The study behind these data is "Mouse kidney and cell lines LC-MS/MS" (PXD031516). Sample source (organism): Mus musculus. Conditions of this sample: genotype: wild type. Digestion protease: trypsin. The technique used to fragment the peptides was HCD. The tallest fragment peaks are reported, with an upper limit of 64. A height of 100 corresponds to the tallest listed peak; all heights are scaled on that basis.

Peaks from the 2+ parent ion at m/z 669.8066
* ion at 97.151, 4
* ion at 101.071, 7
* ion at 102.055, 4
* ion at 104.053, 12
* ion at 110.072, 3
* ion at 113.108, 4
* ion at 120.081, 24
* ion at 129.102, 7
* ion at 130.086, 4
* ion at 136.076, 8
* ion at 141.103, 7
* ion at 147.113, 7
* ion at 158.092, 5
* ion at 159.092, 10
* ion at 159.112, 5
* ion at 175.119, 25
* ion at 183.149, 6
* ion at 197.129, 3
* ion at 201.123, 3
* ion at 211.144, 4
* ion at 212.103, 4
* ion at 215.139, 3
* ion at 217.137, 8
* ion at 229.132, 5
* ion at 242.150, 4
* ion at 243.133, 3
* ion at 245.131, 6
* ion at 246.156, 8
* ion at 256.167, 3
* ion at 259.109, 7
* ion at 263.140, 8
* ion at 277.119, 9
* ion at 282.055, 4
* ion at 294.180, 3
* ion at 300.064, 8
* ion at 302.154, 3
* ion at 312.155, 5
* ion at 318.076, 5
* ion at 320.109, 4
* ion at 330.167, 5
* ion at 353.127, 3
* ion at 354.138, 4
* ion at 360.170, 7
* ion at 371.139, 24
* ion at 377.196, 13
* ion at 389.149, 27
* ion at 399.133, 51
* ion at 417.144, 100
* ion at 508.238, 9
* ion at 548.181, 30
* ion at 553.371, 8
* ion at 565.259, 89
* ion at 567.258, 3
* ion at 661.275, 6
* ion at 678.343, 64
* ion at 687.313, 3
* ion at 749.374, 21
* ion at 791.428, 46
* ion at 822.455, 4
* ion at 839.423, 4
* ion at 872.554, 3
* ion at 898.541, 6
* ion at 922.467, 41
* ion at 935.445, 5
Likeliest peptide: C(pyrocam)SSVMLLGMMAR
Estimated probability: 0.70
Other candidates: something else (prob. 0.30)
Fragment annotation:
- imm(M), 104.053
- y1-NH3, 158.092
- y1, 175.119
- internal ML-CO, 217.137
- y2-NH3, 229.132
- internal ML, 245.131
- y2, 246.156
- b3-H2O, 300.064
- internal LGM, 302.154
- b3, 318.076
- internal GMM, 320.109
- y3-NH3, 360.170
- y3, 377.196
- a4, 389.149
- b4-H2O, 399.133
- b4, 417.144
- y4, 508.238
- b5, 548.181
- y5, 565.259
- b6, 661.275
- y6, 678.343
- y7, 791.428
- y8, 922.467